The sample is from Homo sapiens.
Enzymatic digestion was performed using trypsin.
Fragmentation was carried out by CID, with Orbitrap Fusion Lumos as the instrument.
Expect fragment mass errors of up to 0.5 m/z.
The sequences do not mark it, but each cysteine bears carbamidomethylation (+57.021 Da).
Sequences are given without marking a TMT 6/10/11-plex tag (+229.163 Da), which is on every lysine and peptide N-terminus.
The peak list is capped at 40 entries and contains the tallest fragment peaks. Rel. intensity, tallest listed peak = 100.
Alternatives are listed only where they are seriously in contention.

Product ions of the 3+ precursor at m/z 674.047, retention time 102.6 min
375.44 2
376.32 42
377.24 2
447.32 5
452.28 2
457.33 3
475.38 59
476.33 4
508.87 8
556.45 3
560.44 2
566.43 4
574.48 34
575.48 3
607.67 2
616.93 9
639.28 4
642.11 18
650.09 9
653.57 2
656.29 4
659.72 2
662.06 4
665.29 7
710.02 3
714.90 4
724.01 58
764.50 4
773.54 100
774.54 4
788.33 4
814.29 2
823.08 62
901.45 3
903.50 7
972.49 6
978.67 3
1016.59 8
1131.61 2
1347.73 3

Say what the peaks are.
y1 = 376.32, y2 = 475.38, y3 = 574.48, b6 = 903.50, b7 = 1016.59, b7^2 = 508.87, b8 = 1131.61, b8^2 = 566.43, b9^2 = 616.93, b10 = 1347.73, b11^2 = 724.01, b12^2 = 773.54, b13^2 = 823.08, y2-H2O = 457.33, y3-H2O = 556.45, b11-H2O^2 = 714.90, b12-H2O^2 = 764.50, y1+i = 377.24, y2+i = 476.33, y3+i = 575.48

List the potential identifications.
  VSQTEEIDTDVVVK (secure)

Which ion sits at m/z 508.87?
Identity of m/z 508.87: b7^2 - the first 7 residues (VSQTEEI), charge 2+.

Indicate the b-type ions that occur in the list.
b6, b7, b8, b9, b10, b11, b12 and b13.